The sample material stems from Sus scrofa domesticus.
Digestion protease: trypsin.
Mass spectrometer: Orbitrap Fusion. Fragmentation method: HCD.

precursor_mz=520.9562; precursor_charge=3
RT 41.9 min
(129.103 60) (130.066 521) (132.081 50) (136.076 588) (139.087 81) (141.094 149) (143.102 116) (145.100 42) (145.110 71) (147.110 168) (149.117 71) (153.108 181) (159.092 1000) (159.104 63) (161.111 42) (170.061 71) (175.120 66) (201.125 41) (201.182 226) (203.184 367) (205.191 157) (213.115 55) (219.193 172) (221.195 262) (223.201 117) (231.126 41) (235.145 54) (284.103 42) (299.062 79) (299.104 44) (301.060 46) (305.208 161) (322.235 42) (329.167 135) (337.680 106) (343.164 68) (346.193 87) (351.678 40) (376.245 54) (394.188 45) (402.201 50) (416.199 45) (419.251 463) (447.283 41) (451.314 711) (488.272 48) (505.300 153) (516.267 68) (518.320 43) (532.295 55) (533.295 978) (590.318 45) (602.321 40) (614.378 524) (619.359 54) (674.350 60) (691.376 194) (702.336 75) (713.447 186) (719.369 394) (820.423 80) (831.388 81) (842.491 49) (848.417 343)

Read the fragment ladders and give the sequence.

The precursor appears at m/z 520.9562 with charge 3+; its neutral mass is 1559.847 Da.

The y series goes from the C-terminus, and its starting value is water plus a proton (19.018):
y1 451.314: +432.296 = K(+304.21)
y2 614.378: +163.064 = Y
y3 713.447: +99.069 = V
y4 842.491: +129.044 = E
Gap between the last y ion and the whole peptide (MH+): 718.36 = a gap (residues unknown)

b series, N-terminal end first, starting from the mass of a proton (1.007):
b1 419.251: +418.244 = N with the terminal +304.21
b2 533.295: +114.044 = N
b3 719.369: +186.074 = W
b4 848.417: +129.048 = E
How far from the last b ion to MH+ minus water? 694.43 = a gap (residues unknown)

The peptide comes out as (itraq8)-NNWEVYK(itraq8), calculated mass 1559.856 Da.

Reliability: very high, 99%
What each peak is: 136.076 is imm. Y | 159.092 is imm. W | 419.251 is b_1 | 451.314 is y_1 | 505.300 is a_2 | 516.267 is b_2-NH3 | 533.295 is b_2 | 614.378 is y_2 | 691.376 is a_3 | 702.336 is b_3-NH3 | 713.447 is y_3 | 719.369 is b_3 | 820.423 is a_4 | 831.388 is b_4-NH3 | 842.491 is y_4 | 848.417 is b_4